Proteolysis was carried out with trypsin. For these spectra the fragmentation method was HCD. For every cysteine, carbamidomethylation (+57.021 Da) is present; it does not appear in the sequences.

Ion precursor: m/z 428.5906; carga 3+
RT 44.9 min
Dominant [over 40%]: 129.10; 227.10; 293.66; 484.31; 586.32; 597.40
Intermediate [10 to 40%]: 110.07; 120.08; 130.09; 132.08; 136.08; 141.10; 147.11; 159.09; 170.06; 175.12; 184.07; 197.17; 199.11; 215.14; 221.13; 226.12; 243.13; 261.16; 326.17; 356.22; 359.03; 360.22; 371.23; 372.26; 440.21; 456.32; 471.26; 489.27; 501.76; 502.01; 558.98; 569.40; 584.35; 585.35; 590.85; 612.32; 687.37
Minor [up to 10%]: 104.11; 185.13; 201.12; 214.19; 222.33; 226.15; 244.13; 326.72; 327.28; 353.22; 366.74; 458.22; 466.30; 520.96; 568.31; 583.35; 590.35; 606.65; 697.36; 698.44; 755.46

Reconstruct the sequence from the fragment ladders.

For the precursor at m/z 428.5906 in charge state 3+, the neutral mass is 1282.750 Da.

y ladder from the C-terminus, baseline water + proton = 19.018:
y1 147.11: +128.09 = K
y2 261.16: +114.05 = N
y3 360.22: +99.06 = V
y4 489.27: +129.05 = E
y5 586.32: +97.05 = P
y6 687.37: +101.05 = T
From: last y ion; to: whole peptide (MH+); difference: 596.39 = unidentified residues

In the b series, reading runs from the N-terminus and begins at a proton (1.007):
b(n) 371.23: +370.22 = unidentified residues
b(n) 484.31: +113.08 = L/I
b(n) 597.40: +113.09 = L/I
b(n) 698.44: +101.04 = T

Putting the steps together: <gap 370.22>LLTPEVNK. This is not a full sequence. Each L may be isoleucine.

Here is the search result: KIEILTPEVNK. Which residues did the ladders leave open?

370.22 Da is KIE, whose residues add up to 370.222.
The whole peptide comes to 1282.750 Da, against 1282.750 measured.

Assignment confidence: 99%
Annotation:
y(1)-H2O	129.10
y(1)-NH3	130.09
y(1)	147.11
a(2)	214.19
y(2)-NH3	244.13
y(2)	261.16
y(5) 2+	293.66
int(PEV)	326.17
b(3)-H2O	353.22
int(IEI)	356.22
y(3)	360.22
b(3)	371.23
int(PEVN)	440.21
a(4)	456.32
b(4)-H2O	466.30
y(4)-H2O	471.26
b(4)	484.31
y(4)	489.27
y(5)-H2O	568.31
a(5)	569.40
y(5)	586.32
b(5)	597.40
y(6)	687.37
b(6)	698.44